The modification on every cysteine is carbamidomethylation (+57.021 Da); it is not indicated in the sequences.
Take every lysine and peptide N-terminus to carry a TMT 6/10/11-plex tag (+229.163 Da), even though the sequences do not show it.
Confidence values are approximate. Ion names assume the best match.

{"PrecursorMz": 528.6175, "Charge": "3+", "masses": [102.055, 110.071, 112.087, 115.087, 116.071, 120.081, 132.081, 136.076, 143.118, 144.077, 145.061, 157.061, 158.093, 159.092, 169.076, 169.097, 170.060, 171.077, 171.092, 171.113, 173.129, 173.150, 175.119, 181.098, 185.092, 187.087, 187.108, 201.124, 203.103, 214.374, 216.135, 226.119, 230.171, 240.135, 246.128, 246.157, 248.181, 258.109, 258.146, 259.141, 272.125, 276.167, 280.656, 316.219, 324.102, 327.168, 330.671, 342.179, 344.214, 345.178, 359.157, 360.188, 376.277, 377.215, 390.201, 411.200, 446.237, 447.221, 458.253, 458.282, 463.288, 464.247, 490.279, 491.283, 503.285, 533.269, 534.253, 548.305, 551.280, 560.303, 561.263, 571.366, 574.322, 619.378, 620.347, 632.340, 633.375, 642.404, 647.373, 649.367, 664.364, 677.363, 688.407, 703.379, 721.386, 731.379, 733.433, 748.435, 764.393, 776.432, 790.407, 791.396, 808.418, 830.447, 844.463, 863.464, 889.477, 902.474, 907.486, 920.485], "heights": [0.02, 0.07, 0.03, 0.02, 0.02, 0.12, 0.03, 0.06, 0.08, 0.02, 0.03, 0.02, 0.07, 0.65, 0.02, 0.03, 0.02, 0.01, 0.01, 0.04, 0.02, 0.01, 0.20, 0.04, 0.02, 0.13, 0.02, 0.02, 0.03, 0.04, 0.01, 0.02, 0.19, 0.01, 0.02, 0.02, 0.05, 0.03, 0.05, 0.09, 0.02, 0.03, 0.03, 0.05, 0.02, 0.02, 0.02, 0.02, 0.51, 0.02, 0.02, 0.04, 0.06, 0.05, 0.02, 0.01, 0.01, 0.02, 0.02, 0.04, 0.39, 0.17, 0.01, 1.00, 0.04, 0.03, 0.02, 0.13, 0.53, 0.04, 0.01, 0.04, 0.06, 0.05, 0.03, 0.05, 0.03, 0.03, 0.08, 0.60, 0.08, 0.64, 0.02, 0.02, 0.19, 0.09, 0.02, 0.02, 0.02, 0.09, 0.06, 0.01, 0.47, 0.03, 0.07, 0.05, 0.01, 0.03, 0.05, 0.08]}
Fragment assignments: 175.119: y1 +R, 276.167: y2 +T, 377.215: y3 +T, 464.247: y4 +S, 551.280: y5 +S, 664.364: y6 +L, 721.386: y7 +G, 808.418: y8 +S, 907.486: y9 +V, 344.214: b1 +N, 491.283: b2 +F, 677.363: b3 +W, 776.432: b4 +V, 863.464: b5 +S, 920.485: b6 +G, 158.093: y1-NH3, 259.141: y2-NH3, 360.188: y3-NH3, 446.237: y4-H2O, 447.221: y4-NH3, 533.269: y5-H2O, 534.253: y5-NH3, 703.379: y7-H2O, 790.407: y8-H2O, 791.396: y8-NH3, 889.477: y9-H2O, 902.474: b6-H2O, 316.219: a1, 463.288: a2, 649.367: a3, 748.435: a4, 143.118: internal GL-CO, 145.061: internal SG, 169.097: internal VS-H2O, 171.113: internal GL, 173.129: internal LS-CO, 185.092: internal TT-H2O, 187.108: internal VS, 201.124: internal LS, 203.103: internal TT, 240.135: internal SGL-H2O, 258.146: internal SGL, 345.178: internal SGLS, 112.087: imm R-NH3, 120.081: imm F, 159.092: imm W, 230.171: whole tag
Likeliest peptide: NFWVSGLSSTTR
P(correct): 99%
Other candidates: none found
Formula: C68[13C]4H111N18[15N]O21; Precursor error: +0.0 ppm; Cleavages seen: 11 of 11; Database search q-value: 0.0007; From protein: Scaffold attachment factor B1 (SAFB, Q15424); Neutral mass: 1582.831 Da; Order not fixed by the main ion series: none

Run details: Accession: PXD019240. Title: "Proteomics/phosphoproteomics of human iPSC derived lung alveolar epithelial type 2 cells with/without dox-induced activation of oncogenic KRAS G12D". Taxonomy: Homo sapiens. Protease used: trypsin. Mass spectrometer used: Q Exactive HF-X. These are deconvoluted peaks, so an ion of higher charge, the precursor included, can appear at its 1+ m/z.